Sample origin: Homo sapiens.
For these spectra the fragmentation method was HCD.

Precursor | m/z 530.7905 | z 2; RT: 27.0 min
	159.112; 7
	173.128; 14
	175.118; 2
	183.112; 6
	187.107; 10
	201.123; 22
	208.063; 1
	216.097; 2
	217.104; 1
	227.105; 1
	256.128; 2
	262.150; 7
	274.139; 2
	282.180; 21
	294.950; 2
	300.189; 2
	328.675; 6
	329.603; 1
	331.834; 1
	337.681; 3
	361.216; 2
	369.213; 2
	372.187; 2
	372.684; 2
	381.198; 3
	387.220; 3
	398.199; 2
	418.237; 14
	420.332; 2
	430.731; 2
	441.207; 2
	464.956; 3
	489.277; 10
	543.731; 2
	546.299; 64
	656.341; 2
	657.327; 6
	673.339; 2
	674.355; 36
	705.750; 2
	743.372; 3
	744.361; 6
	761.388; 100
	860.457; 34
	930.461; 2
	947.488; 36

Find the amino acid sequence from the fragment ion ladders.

The precursor's neutral mass is 1059.566 Da, given m/z 530.7905 and charge 2+.

y series (read from the C-terminus; start 19.018, water plus a proton):
y1 175.118: +156.100 = R
y2 262.150: +87.032 = S
y3 361.216: +99.066 = V
y4 418.237: +57.021 = G
y5 489.277: +71.040 = A
y6 546.299: +57.022 = G
y7 674.355: +128.056 = Q
y8 761.388: +87.033 = S
y9 860.457: +99.069 = V
y10 947.488: +87.031 = S
MH+ - last y ion: 113.09 = L/I

The b series is read from the N-terminus and starts from a proton (1.007):
b2 201.123: +200.116 = possibly L/I + S, or T + V
b3 300.189: +99.066 = V
b4 387.220: +87.031 = S

For the matched peptide, ISVSQGAGVSR, the calculated mass is 1059.567 Da. The mass differences alone cannot distinguish L from I.

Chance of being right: 99%
Fragment assignments: 175.118 y(1) +R, 262.150 y(2) +S, 361.216 y(3) +V, 418.237 y(4) +G, 489.277 y(5) +A, 546.299 y(6) +G, 674.355 y(7) +Q, 337.681 y(7)(2+), 761.388 y(8) +S, 381.198 y(8)(2+), 860.457 y(9) +V, 430.731 y(9)(2+), 947.488 y(10) +S, 201.123 b(2) +IS, 300.189 b(3) +V, 387.220 b(4) +S, 656.341 y(7)-H2O, 657.327 y(7)-NH3, 328.675 y(7)-H2O(2+), 743.372 y(8)-H2O, 744.361 y(8)-NH3, 372.187 y(8)-H2O(2+), 372.684 y(8)-NH3(2+), 930.461 y(10)-NH3, 183.112 b(2)-H2O, 282.180 b(3)-H2O, 369.213 b(4)-H2O, 173.128 a(2), 159.112 int. SV-CO, 187.107 int. SV, 216.097 int. SQ, 256.128 int. SVS-H2O, 274.139 int. SVS